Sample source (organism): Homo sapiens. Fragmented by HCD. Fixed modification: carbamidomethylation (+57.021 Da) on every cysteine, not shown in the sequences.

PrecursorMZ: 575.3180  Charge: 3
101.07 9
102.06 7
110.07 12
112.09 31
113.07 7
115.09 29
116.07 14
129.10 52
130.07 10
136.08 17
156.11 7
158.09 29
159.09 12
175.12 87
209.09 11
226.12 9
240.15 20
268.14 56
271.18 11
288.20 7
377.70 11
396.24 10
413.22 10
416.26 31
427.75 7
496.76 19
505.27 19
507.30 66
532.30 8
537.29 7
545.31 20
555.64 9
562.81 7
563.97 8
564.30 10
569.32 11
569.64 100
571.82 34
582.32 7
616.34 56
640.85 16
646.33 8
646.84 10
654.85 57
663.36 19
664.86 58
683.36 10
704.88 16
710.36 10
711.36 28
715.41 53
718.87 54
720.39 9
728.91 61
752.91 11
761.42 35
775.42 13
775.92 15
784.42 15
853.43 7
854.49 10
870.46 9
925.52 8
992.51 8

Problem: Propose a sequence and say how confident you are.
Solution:
1) [Gln->pyro-Glu]-QRKWEAARVAEQLR [99%]

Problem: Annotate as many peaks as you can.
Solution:
Imm-Q	101.07
Imm-E	102.06
Imm-R-NH3	112.09
y1-NH3	158.09
Imm-W	159.09
y1	175.12
a2	240.15
b2	268.14
y2-NH3	271.18
y2	288.20
b3	396.24
y3	416.26
y7-NH3++	427.75
b8-NH3++	496.76
b8++	505.27
y9++	507.30
y4	545.31
y10-H2O++	562.81
b4-H2O	564.30
prec-H2O+++	569.32
prec-NH3+++	569.64
y10++	571.82
b4	582.32
y5	616.34
b11-NH3++	646.33
b11++	654.85
y11++	664.86
a5	683.36
b12-NH3++	710.36
b5	711.36
y6	715.41
b12++	718.87
y12-NH3++	720.39
y12++	728.91
b13++	775.42
b13++ 13C	775.92
b7	853.43
y8-NH3	925.52
b8-NH3	992.51

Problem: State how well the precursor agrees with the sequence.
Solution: The theoretical m/z is 575.3165, which gives an error of +2.5 ppm.

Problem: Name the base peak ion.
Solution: The peak at m/z 569.64 is prec-NH3+++: the whole peptide after loss of ammonia.

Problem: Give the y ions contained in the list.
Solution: y1, y2, y3, y4, y5, y6, y9, y10, y11 and y12.